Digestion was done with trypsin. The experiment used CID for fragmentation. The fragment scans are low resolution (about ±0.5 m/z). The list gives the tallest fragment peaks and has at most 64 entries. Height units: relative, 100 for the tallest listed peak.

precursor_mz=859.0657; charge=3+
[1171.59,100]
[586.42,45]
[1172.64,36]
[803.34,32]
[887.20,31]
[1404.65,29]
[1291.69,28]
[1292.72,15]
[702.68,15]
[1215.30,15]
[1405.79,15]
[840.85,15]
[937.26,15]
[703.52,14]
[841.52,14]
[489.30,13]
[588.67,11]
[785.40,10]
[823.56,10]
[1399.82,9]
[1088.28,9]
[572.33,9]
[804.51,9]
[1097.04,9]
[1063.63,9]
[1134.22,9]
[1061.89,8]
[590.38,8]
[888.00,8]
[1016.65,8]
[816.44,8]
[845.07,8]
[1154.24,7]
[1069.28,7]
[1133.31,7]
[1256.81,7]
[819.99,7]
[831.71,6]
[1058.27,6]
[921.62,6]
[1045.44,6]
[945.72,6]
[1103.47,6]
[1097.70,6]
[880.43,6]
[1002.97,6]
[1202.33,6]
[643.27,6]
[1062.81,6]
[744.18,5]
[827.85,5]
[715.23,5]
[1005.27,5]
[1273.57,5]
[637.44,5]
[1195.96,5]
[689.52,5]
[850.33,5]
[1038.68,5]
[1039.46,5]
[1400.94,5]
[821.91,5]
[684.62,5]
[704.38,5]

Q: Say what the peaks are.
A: 1171.59 [y9], 586.42 [y9²⁺], 1172.64 [y9+i], 803.34 [b7], 887.20 [y14²⁺], 1404.65 [b12], 1291.69 [b11], 1292.72 [b11+i], 1215.30 [b20²⁺ or y20-H2O²⁺], 1405.79 [b12+i], 937.26 [b16²⁺], 785.40 [b7-H2O], 1399.82 [y11], 572.33 [y4], 804.51 [b7+i], 1063.63 [b9], 816.44 [y6], 945.72 [y7], 637.44 [b11-H2O²⁺], 1400.94 [y11+i]

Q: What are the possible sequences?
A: QELDDTTPYIDIPEEIMDFYK
Match confidence: secure

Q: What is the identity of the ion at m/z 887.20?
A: m/z 887.20 = y14²⁺; the last 14 residues (PYIDIPEEIMDFYK), charge 2+.